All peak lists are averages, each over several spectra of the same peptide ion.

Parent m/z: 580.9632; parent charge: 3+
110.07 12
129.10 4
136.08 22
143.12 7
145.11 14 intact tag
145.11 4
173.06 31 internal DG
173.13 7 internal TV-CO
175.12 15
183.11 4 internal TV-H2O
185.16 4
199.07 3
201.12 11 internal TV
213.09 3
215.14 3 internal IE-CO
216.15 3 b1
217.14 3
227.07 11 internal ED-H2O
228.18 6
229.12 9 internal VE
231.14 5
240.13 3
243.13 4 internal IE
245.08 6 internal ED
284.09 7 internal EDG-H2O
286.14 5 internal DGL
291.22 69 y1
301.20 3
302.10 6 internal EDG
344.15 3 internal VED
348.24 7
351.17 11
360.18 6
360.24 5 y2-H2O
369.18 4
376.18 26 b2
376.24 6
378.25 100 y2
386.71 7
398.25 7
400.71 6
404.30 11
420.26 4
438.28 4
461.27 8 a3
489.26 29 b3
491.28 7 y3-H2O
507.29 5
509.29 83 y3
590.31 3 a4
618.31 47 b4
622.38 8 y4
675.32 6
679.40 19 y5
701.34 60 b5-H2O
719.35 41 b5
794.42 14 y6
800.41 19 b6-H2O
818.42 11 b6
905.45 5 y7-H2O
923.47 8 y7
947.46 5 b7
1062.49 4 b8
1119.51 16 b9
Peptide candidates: {"[iTRAQ4plex]-AC[Carbamidomethyl]IETVEDGLMSK[iTRAQ4plex]": 0.99}
Formula: C67[13C]6H125N17[15N]2O25S2 | Backbone bonds with an ion: 12 of 12 | Order not shown by the fragments: none

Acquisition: This sample is of Plasmodium falciparum origin. How were the ions fragmented? By HCD.